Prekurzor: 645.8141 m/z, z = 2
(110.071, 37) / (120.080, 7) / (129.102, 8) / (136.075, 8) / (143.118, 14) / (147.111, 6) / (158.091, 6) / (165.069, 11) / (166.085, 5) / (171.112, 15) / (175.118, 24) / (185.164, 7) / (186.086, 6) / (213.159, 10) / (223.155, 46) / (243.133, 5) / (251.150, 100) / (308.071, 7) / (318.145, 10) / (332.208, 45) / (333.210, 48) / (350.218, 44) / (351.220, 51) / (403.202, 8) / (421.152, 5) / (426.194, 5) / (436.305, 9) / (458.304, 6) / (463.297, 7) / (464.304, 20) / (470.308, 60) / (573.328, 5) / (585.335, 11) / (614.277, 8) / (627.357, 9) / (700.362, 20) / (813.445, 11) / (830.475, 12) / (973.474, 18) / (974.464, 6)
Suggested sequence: AVM[+15.9949]C[+57.0215]IDDPVVR
Assignment confidence: 99%
Modifications: oxidation on M3 and carbamidomethylation on C4
Intensity explained: 25%
Bonds covered: 7 of 10
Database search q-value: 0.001
Precursor neutral mass: 1289.614 Da
Residues whose order the peaks leave open: A1-V2, P8-V10
Labelled peaks: 143.118 a2+, 158.091 y1-NH3+, 171.112 b2+, 175.118 y1+, 318.145 b3+, 470.308 y4+, 585.335 y5+, 700.362 y6+, 813.445 y7+, 973.474 y8+

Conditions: The enzyme used for digestion was trypsin. Tandem mass spectra were obtained on Q Exactive by means of HCD fragmentation.